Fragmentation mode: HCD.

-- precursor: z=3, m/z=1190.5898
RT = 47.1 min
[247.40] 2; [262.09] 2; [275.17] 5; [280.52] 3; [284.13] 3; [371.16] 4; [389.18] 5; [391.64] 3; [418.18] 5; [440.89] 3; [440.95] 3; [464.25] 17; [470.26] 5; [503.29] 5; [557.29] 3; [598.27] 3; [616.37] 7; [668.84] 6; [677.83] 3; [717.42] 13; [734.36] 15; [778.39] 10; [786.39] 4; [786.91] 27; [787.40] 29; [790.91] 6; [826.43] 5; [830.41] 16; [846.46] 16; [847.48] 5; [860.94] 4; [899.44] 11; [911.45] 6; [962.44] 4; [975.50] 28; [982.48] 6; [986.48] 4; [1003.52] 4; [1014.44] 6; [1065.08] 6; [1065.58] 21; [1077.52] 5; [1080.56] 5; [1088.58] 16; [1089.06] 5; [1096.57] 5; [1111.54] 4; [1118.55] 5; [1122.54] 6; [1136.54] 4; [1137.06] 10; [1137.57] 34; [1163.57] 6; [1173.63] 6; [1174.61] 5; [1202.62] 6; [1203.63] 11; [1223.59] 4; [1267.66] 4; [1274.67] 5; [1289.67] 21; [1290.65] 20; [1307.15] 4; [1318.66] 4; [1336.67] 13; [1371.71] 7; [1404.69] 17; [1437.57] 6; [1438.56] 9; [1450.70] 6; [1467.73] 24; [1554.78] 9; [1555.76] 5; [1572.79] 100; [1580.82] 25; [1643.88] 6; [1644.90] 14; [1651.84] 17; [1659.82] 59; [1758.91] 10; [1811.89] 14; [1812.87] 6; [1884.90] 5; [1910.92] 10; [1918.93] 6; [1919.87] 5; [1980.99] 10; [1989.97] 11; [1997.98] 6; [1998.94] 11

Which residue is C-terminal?
It is arginine (R).

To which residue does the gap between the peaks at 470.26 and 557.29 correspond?
A difference of 87.03 is observed; it matches serine (S), residue mass 87.03.

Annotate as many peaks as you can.
1572.79 → y14
1659.82 → y15
975.50 → y8
786.91 → y14^2
1580.82 → b15
1467.73 → b14
1289.67 → y11
1651.84 → b16
1404.69 → y12
1088.58 → y9
846.46 → y7
830.41 → y15^2
734.36 → b14^2
1811.89 → b17
1336.67 → b13
717.42 → y6
1989.97 → y18
1910.92 → b18
778.39 → y14-NH3^2
1758.91 → y16
1554.78 → y14-H2O
616.37 → y5
790.91 → b15^2
1918.93 → y17
1997.98 → b19
668.84 → b13^2
1202.62 → y10
1122.54 → b11
1450.70 → y27^2
1555.76 → y14-NH3
470.26 → b4
503.29 → y4
418.18 → int AC(+57.02)VS
826.43 → b16^2
986.48 → y18-H2O^2
1223.59 → b12
1318.66 → b13-H2O
371.16 → int SPAD
284.13 → int PAD
557.29 → b5

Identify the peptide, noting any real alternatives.
#1 LLQDSLGGNSHTLMIAC(+57.02)VSPADSNLEETLNTLR | secure

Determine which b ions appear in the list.
b4, b5, b11, b12, b13, b14, b15, b16, b17, b18 and b19.

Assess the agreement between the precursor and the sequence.
The calculated m/z equals 1190.5907; accordingly, the error equals -0.7 ppm.

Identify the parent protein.
Chromosome-associated kinesin KIF4A (KIF4A, O95239), residues 296 to 328.